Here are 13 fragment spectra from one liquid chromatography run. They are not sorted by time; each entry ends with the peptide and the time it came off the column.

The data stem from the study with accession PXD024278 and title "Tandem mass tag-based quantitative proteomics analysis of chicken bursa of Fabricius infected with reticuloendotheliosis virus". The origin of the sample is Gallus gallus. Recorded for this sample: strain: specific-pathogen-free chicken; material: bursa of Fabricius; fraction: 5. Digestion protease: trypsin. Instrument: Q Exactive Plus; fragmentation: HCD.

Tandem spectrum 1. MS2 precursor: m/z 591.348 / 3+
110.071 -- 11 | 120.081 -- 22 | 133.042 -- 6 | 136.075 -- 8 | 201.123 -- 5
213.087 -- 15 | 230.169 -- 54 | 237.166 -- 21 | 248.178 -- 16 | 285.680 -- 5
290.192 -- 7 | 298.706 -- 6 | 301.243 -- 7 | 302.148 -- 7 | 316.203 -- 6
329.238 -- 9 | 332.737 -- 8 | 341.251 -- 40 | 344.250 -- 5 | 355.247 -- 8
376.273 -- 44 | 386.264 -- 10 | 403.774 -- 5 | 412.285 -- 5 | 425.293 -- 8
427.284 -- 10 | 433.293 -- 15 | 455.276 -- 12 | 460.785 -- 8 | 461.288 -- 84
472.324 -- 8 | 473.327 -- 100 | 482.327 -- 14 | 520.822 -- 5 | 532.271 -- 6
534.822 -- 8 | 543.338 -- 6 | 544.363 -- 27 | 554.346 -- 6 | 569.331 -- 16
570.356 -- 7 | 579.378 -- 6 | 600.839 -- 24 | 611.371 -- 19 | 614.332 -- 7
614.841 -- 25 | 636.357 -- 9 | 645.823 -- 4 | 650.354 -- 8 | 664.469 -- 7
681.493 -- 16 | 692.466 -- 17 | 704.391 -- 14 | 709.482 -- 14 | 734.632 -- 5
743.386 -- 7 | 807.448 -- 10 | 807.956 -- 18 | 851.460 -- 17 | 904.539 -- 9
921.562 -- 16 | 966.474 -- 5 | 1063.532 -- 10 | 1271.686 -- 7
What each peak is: 376.273 [y1 +K[TMT6plex]], 473.327 [y2 +P], 237.166 [y2++], 544.363 [y3 +A], 704.391 [y4 +C[Carbamidomethyl]], 851.460 [y5 +F], 966.474 [y6 +D], 1063.532 [y7 +P], 532.271 [y7++], 386.264 [b1 +[TMT6plex]-R], 298.706 [b3++ +IP], 709.482 [b4 +I], 355.247 [b4++], 403.774 [b5++ +P], 921.562 [b6 +D], 461.288 [b6++], 534.822 [b7++ +F], 614.841 [b8++ +C[Carbamidomethyl]], 650.354 [b9++ +A], 482.327 [b2-NH3], 579.378 [b3-NH3], 290.192 [b3-NH3++], 692.466 [b4-NH3], 904.539 [b6-NH3], 681.493 [a4], 213.087 [int PD], 120.081 [imm(F)], 133.042 [imm(C(cam))], 230.169 [whole tag]
Interpretation: [TMT6plex]-RIPIPDFC[Carbamidomethyl]APK[TMT6plex] - 99%
Recorded at 27.0 min

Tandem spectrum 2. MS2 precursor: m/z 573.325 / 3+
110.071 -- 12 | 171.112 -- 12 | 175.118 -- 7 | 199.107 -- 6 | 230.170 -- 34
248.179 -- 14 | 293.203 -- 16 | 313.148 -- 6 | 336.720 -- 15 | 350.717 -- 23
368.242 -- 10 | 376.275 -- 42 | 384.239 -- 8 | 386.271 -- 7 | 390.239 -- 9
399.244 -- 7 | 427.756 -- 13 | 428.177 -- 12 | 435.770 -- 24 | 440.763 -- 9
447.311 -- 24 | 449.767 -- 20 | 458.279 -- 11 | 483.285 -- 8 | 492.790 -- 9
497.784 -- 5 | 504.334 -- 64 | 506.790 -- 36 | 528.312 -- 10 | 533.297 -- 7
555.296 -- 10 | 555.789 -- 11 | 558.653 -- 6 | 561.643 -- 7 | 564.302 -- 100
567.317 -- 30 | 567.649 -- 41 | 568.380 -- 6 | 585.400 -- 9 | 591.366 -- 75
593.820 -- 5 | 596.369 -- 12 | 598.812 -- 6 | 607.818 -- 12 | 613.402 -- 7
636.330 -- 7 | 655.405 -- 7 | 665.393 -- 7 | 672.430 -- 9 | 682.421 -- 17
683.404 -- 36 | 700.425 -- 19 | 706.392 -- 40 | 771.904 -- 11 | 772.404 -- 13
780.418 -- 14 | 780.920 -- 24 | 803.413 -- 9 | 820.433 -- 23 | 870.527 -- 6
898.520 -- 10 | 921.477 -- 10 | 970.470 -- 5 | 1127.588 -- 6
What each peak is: 376.275 [y1 +K[TMT6plex]], 447.311 [y2 +A], 504.334 [y3 +G], 591.366 [y4 +S], 706.392 [y5 +D], 820.433 [y6 +N], 921.477 [y7 +T], 386.271 [b1 +[TMT6plex]-R], 613.402 [b4 +GGL], 700.425 [b5 +S], 350.717 [b5++], 399.244 [b6++ +P], 898.520 [b7 +T], 449.767 [b7++], 506.790 [b8++ +N], 1127.588 [b9 +D], 564.302 [b9++], 607.818 [b10++ +S], 636.330 [b11++ +G], 803.413 [y6-NH3], 483.285 [b3-NH3], 596.369 [b4-NH3], 682.421 [b5-H2O], 683.404 [b5-NH3], 390.239 [b6-H2O++], 440.763 [b7-H2O++], 497.784 [b8-H2O++], 555.296 [b9-H2O++], 555.789 [b9-NH3++], 598.812 [b10-H2O++], 585.400 [a4], 672.430 [a5], 567.317 [precursor-H2O+++], 567.649 [precursor-NH3+++], 171.112 [int GL], 199.107 [int PT], 313.148 [int PTN], 428.177 [int PTND], 230.170 [whole tag]
Interpretation: [TMT6plex]-RGGLSPTNDSGAK[TMT6plex] - 99%
Recorded at 10.6 min

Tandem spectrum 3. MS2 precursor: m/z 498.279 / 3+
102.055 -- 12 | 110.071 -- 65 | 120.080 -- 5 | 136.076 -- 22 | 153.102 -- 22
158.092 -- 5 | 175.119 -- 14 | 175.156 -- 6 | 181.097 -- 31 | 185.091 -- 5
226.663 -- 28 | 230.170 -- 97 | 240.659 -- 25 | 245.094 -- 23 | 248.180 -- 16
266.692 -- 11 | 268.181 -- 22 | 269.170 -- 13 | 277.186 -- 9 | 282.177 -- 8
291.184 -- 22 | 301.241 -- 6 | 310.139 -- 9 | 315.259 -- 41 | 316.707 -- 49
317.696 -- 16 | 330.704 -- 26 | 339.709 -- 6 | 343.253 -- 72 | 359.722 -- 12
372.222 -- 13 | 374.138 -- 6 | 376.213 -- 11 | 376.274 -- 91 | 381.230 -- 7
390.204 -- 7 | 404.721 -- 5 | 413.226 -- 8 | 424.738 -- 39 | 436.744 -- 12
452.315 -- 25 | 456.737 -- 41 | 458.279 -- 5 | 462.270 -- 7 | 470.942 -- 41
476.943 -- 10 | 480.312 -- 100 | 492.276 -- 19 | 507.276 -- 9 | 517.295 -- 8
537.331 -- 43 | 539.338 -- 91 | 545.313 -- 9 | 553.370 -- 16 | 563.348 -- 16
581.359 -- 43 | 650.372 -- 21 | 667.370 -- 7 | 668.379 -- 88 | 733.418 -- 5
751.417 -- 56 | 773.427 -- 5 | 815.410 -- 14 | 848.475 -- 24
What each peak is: 376.274 [y1 +K[TMT6plex]], 539.338 [y2 +Y], 668.379 [y3 +E], 815.410 [y4 +M[Oxidation]], 456.737 [y5++ +P], 343.253 [b1 +[TMT6plex]-I], 480.312 [b2 +H], 240.659 [b2++], 581.359 [b3 +T], 291.184 [b3++], 339.709 [b4++ +P], 413.226 [b5++ +M[Oxidation]], 650.372 [y3-H2O], 751.417 [y4-CH4SO], 848.475 [y5-CH4SO], 424.738 [y5-CH4SO++], 563.348 [b3-H2O], 282.177 [b3-H2O++], 330.704 [b4-H2O++], 315.259 [a1], 452.315 [a2], 553.370 [a3], 476.943 [precursor-CH4SO+++], 492.276 [precursor-H2O+++], 245.094 [int PM[Oxidation]], 374.138 [int PM[Oxidation]E], 102.055 [imm(E)], 110.071 [imm(H)], 136.076 [imm(Y)], 230.170 [whole tag]
Interpretation: [TMT6plex]-IHTPM[Oxidation]EYK[TMT6plex] - 99%
Recorded at 14.4 min

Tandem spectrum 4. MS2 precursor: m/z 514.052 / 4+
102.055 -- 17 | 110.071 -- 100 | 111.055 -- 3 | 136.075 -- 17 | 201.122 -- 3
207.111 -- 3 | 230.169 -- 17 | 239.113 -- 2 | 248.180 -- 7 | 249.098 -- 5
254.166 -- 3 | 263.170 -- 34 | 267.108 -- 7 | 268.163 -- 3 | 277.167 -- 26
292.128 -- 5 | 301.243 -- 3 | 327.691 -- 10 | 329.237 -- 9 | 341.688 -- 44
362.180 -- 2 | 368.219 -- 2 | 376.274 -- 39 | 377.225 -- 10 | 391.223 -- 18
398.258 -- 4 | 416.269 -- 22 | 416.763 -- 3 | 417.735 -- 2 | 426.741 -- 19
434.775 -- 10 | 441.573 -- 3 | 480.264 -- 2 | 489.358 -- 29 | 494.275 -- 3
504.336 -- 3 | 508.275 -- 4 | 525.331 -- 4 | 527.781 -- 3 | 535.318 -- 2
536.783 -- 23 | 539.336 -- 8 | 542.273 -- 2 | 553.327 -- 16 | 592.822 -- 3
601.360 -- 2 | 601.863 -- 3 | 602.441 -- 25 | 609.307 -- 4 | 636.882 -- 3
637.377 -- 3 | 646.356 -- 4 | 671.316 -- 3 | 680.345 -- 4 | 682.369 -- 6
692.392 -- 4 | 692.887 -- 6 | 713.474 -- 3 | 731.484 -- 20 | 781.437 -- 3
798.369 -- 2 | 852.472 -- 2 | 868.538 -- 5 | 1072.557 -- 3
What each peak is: 376.274 [y1 +K[TMT6plex]], 489.358 [y2 +L], 602.441 [y3 +L], 731.484 [y4 +E], 868.538 [y5 +H], 434.775 [y5++], 601.360 [y8++ +YGL], 636.882 [y9++ +A], 329.237 [b1 +[TMT6plex]-V], 416.269 [b2 +S], 553.327 [b3 +H], 277.167 [b3++], 682.369 [b4 +E], 341.688 [b4++], 781.437 [b5 +V], 391.223 [b5++], 852.472 [b6 +A], 426.741 [b6++], 508.275 [b7++ +Y], 1072.557 [b8 +G], 536.783 [b8++], 441.573 [b10+++ +LH], 713.474 [y4-H2O], 398.258 [b2-H2O], 535.318 [b3-H2O], 268.163 [b3-H2O++], 417.735 [b6-H2O++], 527.781 [b8-H2O++], 301.243 [a1], 525.331 [a3], 239.113 [int HE-CO], 249.098 [int HE-H2O], 267.108 [int HE], 292.128 [int AYG], 102.055 [imm(E)], 110.071 [imm(H)], 136.075 [imm(Y)], 230.169 [whole tag], 601.863 [y8++ 13C]
Interpretation: [TMT6plex]-VSHEVAYGLHELLK[TMT6plex] - 99%
Recorded at 25.8 min

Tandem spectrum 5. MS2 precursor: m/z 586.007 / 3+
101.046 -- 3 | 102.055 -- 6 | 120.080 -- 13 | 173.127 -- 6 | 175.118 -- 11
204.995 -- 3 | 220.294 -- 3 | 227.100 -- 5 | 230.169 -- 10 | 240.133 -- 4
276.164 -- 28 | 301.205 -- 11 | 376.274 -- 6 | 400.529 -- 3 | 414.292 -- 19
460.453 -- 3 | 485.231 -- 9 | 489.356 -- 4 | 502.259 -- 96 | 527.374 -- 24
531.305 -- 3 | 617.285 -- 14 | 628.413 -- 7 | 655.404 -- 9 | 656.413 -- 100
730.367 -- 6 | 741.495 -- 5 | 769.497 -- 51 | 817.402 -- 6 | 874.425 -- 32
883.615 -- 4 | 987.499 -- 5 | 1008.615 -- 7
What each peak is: 175.118 [y1 +R], 276.164 [y2 +T], 502.259 [y4 +PE], 617.285 [y5 +D], 730.367 [y6 +L], 817.402 [y7 +S], 874.425 [y8 +G], 987.499 [y9 +L], 301.205 [b1 +[TMT6plex]-A], 414.292 [b2 +L], 527.374 [b3 +I], 656.413 [b4 +E], 769.497 [b5 +I], 485.231 [y4-NH3], 1008.615 [b8-H2O], 227.100 [int PE], 102.055 [imm(E)], 230.169 [whole tag]
Interpretation: [TMT6plex]-ALIEILGSLDPETR - 99%
Recorded at 37.4 min

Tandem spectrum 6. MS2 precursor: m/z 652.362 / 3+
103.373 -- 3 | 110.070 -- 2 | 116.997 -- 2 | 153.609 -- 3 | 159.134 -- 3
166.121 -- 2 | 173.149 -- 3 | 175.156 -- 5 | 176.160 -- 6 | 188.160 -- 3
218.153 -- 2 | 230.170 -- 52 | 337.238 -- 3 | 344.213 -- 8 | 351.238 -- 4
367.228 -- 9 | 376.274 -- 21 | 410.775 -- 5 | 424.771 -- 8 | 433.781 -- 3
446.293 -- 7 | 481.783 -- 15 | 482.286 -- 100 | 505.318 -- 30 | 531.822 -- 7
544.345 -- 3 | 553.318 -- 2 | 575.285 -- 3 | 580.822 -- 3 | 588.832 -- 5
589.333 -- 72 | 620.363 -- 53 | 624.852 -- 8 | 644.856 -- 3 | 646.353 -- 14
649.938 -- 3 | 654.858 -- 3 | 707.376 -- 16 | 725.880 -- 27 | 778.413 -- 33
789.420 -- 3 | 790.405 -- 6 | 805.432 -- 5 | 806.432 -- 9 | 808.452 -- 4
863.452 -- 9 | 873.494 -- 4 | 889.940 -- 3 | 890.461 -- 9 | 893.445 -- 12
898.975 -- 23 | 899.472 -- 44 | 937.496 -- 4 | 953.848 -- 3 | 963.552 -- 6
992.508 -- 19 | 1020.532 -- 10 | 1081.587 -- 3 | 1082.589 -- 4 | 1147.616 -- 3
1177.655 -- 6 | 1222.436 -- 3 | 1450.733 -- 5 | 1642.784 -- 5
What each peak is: 376.274 [y1 +K[TMT6plex]], 505.318 [y2 +E], 707.376 [y4 +SD], 778.413 [y5 +A], 893.445 [y6 +D], 992.508 [y7 +V], 806.432 [y10++ +K[TMT6plex]FD], 344.213 [b1 +[TMT6plex]-N], 351.238 [b2++ +K[TMT6plex]], 424.771 [b3++ +F], 482.286 [b4++ +D], 531.822 [b5++ +V], 1177.655 [b6 +D], 589.333 [b6++], 624.852 [b7++ +A], 725.880 [b9++ +SD], 790.405 [b10++ +E], 580.822 [b6-NH3++], 646.353 [precursor-H2O+++], 620.363 [int K[TMT6plex]FD], 230.170 [whole tag]
Interpretation: [TMT6plex]-NK[TMT6plex]FDVDASDEK[TMT6plex] - 99%
Recorded at 17.4 min

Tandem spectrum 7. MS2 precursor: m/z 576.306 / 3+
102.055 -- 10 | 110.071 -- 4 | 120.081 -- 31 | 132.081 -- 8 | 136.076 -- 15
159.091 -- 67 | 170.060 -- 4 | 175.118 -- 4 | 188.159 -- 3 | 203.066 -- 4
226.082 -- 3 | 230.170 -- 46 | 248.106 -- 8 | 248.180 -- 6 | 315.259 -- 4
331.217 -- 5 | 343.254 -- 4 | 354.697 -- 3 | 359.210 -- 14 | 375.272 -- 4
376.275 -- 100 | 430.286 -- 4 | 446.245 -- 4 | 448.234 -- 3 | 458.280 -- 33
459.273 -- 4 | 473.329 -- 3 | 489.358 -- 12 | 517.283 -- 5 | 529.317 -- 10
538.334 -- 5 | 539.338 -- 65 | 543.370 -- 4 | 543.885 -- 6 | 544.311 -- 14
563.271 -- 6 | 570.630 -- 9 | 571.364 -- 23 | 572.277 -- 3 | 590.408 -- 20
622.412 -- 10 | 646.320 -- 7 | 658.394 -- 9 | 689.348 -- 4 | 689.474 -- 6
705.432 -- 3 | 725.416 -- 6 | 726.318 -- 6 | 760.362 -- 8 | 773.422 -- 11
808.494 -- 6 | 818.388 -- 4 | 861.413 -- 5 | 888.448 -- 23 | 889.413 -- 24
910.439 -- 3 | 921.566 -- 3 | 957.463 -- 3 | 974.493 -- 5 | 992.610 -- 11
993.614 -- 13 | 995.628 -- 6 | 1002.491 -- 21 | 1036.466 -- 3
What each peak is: 376.275 [y1 +K[TMT6plex]], 539.338 [y2 +Y], 725.416 [y3 +W], 359.210 [b1 +[TMT6plex]-E], 458.280 [b2 +V], 571.364 [b3 +I], 658.394 [b4 +S], 773.422 [b5 +D], 888.448 [b6 +D], 1002.491 [b7 +N], 354.697 [y3-NH3++], 331.217 [a1], 430.286 [a2], 543.370 [a3], 974.493 [a7], 570.630 [precursor-NH3+++], 203.066 [int SD], 102.055 [imm(E)], 136.076 [imm(Y)], 159.091 [imm(W)], 230.170 [whole tag]
Interpretation: [TMT6plex]-EVISDDNWYK[TMT6plex] - 99%
Recorded at 24.3 min

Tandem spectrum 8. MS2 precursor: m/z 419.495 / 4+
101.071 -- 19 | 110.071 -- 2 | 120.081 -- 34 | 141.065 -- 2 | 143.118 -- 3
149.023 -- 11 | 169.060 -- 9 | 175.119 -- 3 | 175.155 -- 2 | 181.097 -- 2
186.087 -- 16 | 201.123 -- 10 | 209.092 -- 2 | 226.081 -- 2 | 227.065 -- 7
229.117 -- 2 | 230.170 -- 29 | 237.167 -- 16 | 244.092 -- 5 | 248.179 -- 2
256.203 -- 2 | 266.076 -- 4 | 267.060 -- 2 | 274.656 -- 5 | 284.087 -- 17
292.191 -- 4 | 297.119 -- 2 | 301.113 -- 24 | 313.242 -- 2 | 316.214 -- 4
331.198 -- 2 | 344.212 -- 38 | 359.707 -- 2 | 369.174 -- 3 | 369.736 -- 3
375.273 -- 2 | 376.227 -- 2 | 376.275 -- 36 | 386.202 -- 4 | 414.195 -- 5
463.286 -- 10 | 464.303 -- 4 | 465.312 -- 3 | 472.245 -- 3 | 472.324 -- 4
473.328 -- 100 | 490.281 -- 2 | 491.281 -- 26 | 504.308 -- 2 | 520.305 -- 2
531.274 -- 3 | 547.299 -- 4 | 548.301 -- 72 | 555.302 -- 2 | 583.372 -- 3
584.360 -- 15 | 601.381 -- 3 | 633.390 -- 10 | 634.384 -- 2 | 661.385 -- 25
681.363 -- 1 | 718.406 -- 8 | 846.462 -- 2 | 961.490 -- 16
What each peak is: 376.275 [y1 +K[TMT6plex]], 473.328 [y2 +P], 237.167 [y2++], 601.381 [y3 +Q], 344.212 [b1 +[TMT6plex]-N], 491.281 [b2 +F], 548.301 [b3 +G], 661.385 [b4 +I], 718.406 [b5 +G], 846.462 [b6 +Q], 961.490 [b7 +D], 583.372 [y3-H2O], 584.360 [y3-NH3], 531.274 [b3-NH3], 316.214 [a1], 463.286 [a2], 520.305 [a3], 633.390 [a4], 186.087 [int GQ], 201.123 [int DI-CO], 229.117 [int DI], 244.092 [int QD], 301.113 [int GQD], 414.195 [int IGQD], 101.071 [imm(Q)], 120.081 [imm(F)], 230.170 [whole tag]
Interpretation: [TMT6plex]-NFGIGQDIQPK[TMT6plex] - 99%
Recorded at 23.9 min

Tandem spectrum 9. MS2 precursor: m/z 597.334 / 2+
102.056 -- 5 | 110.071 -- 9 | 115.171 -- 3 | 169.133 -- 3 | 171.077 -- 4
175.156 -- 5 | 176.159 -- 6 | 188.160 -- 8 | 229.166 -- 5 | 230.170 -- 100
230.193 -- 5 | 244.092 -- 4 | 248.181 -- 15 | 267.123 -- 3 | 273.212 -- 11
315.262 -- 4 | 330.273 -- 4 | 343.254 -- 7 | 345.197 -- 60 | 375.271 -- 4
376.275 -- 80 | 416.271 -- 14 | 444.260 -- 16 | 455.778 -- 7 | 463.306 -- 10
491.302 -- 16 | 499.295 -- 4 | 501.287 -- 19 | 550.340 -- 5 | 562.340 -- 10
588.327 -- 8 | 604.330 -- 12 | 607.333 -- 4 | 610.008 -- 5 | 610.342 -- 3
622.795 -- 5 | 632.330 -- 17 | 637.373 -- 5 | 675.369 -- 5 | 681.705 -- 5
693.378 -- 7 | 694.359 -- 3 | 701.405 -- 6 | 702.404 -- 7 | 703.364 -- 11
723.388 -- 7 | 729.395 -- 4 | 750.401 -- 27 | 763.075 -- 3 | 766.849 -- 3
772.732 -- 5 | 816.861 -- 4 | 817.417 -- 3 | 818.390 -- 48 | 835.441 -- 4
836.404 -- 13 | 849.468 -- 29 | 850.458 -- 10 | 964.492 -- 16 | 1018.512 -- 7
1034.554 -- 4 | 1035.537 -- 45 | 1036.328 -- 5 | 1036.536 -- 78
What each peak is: 376.275 [y1 +K[TMT6plex]], 491.302 [y2 +D], 562.340 [y3 +A], 693.378 [y4 +M], 750.401 [y5 +G], 849.468 [y6 +V], 345.197 [b1 +[TMT6plex]-D], 501.287 [b3 +VG], 632.330 [b4 +M], 703.364 [b5 +A], 818.390 [b6 +D], 675.369 [y4-H2O], 416.271 [a2], 604.330 [a4], 588.327 [precursor-H2O++], 230.170 [whole tag]
Interpretation: [TMT6plex]-DVGMADK[TMT6plex] - 99%
Recorded at 15.2 min

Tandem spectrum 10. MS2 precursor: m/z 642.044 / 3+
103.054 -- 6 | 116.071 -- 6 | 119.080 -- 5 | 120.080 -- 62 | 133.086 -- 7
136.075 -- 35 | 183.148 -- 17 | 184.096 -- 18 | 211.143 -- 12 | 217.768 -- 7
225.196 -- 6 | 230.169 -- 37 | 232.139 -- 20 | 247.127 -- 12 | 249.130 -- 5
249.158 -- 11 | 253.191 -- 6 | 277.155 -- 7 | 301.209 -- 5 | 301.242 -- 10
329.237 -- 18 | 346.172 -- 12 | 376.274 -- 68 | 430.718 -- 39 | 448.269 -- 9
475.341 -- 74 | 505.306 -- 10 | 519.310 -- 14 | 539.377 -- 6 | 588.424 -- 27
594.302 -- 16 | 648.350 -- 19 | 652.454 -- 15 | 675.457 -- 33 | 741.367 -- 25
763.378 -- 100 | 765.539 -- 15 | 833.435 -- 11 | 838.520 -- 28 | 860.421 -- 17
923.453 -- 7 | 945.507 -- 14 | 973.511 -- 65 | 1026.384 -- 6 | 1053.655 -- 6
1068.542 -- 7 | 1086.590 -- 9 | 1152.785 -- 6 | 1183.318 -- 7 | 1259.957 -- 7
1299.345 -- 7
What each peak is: 376.274 [y1 +K[TMT6plex]], 475.341 [y2 +V], 588.424 [y3 +L], 675.457 [y4 +S], 838.520 [y5 +Y], 301.209 [b1 +[TMT6plex]-A], 448.269 [b2 +F], 519.310 [b3 +A], 648.350 [b4 +E], 763.378 [b5 +D], 860.421 [b6 +P], 973.511 [b7 +I], 1086.590 [b8 +I], 183.148 [int PI-CO], 211.143 [int PI], 249.158 [int IY-CO], 277.155 [int IY], 120.080 [imm(F)], 136.075 [imm(Y)], 230.169 [whole tag]
Interpretation: [TMT6plex]-AFAEDPIIYSLVK[TMT6plex] - 99%
Recorded at 34.8 min

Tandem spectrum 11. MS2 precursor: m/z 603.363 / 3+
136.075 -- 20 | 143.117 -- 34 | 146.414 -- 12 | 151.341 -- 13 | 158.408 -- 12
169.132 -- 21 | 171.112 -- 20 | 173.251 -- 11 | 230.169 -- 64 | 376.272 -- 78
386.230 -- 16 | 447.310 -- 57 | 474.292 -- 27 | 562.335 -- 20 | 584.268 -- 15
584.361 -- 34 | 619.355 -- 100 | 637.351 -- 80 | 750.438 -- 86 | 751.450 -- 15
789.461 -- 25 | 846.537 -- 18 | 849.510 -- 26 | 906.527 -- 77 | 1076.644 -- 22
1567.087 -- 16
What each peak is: 376.272 [y1 +K[TMT6plex]], 447.310 [y2 +A], 562.335 [y3 +D], 619.355 [y4 +G], 789.461 [y6 +GL], 474.292 [b2 +[TMT6plex]-ML], 637.351 [b3 +Y], 750.438 [b4 +L], 849.510 [b5 +V], 906.527 [b6 +G], 386.230 [y6-H2O++], 143.117 [int GL-CO], 171.112 [int GL], 136.075 [imm(Y)], 230.169 [whole tag]
Interpretation: [TMT6plex]-MLYLVGLGLGDAK[TMT6plex] - 99%
Recorded at 36.3 min

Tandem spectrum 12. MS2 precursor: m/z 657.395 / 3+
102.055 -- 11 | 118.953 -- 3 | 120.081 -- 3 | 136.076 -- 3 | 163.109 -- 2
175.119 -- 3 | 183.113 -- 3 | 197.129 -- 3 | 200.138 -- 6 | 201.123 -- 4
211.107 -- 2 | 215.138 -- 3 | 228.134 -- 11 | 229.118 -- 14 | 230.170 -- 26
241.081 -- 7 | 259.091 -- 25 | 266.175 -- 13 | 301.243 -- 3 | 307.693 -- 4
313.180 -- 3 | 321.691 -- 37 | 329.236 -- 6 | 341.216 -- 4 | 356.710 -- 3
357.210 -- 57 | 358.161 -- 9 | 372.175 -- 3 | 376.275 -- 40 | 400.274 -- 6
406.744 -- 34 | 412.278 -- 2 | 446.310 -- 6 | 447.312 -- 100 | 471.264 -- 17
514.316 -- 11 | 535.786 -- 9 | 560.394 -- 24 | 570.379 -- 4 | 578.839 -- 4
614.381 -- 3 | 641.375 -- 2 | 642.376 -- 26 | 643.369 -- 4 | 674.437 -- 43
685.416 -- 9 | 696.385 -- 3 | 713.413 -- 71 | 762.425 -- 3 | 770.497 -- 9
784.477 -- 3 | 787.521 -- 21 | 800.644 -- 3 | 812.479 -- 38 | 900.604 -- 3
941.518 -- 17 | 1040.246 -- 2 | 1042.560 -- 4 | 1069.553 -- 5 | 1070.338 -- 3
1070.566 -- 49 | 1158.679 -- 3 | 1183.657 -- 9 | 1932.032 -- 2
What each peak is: 376.275 [y1 +K[TMT6plex]], 447.312 [y2 +A], 560.394 [y3 +I], 674.437 [y4 +N], 787.521 [y5 +L], 900.604 [y6 +I], 1158.679 [y8 +EE], 329.236 [b1 +[TMT6plex]-V], 400.274 [b2 +A], 514.316 [b3 +N], 642.376 [b4 +Q], 713.413 [b5 +A], 812.479 [b6 +V], 941.518 [b7 +E], 1070.566 [b8 +E], 1183.657 [b9 +I], 770.497 [y5-NH3], 696.385 [b5-NH3], 301.243 [a1], 614.381 [a4], 685.416 [a5], 200.138 [int LN-CO], 201.123 [int VE-CO], 211.107 [int VE-H2O], 228.134 [int LN], 229.118 [int VE], 241.081 [int EE-H2O], 259.091 [int EE], 341.216 [int ILN], 358.161 [int VEE], 372.175 [int EEI], 102.055 [imm(E)], 230.170 [whole tag]
Interpretation: [TMT6plex]-VANQAVEEILNIAK[TMT6plex] - 99%
Recorded at 34.6 min

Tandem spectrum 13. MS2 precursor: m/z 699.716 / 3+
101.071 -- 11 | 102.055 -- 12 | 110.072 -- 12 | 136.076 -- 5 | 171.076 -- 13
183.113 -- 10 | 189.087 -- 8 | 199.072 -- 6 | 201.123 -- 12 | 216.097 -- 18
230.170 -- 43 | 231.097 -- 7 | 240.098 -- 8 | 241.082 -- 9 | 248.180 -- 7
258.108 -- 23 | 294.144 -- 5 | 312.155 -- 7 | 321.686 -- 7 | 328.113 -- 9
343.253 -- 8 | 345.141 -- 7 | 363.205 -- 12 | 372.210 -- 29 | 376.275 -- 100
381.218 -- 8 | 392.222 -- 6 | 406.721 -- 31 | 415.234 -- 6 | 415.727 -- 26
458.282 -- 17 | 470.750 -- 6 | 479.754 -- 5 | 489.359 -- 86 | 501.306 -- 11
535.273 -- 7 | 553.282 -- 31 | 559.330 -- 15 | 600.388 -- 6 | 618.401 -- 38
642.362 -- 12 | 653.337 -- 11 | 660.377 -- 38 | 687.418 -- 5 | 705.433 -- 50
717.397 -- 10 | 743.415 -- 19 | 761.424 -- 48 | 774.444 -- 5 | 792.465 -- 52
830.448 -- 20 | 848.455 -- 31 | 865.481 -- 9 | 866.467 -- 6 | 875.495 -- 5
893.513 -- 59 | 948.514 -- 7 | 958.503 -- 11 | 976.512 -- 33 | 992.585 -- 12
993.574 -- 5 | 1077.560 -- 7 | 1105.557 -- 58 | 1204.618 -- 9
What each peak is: 376.275 [y1 +K[TMT6plex]], 489.359 [y2 +L], 618.401 [y3 +E], 705.433 [y4 +S], 792.465 [y5 +S], 893.513 [y6 +T], 992.585 [y7 +V], 343.253 [b1 +[TMT6plex]-I], 458.282 [b2 +D], 559.330 [b3 +T], 660.377 [b4 +T], 761.424 [b5 +T], 848.455 [b6 +S], 976.512 [b7 +Q], 1105.557 [b8 +E], 1204.618 [b9 +V], 600.388 [y3-H2O], 687.418 [y4-H2O], 875.495 [y6-H2O], 642.362 [b4-H2O], 743.415 [b5-H2O], 830.448 [b6-H2O], 958.503 [b7-H2O], 948.514 [a7], 1077.560 [a8], 171.076 [int TS-H2O], 183.113 [int VT-H2O], 189.087 [int TS], 201.123 [int VT], 216.097 [int SQ], 240.098 [int QE-H2O], 258.108 [int QE], 345.141 [int SQE], 101.071 [imm(Q)], 102.055 [imm(E)], 230.170 [whole tag]
Interpretation: [TMT6plex]-IDTTTSQEVTSSELK[TMT6plex] - 99%
Recorded at 21.0 min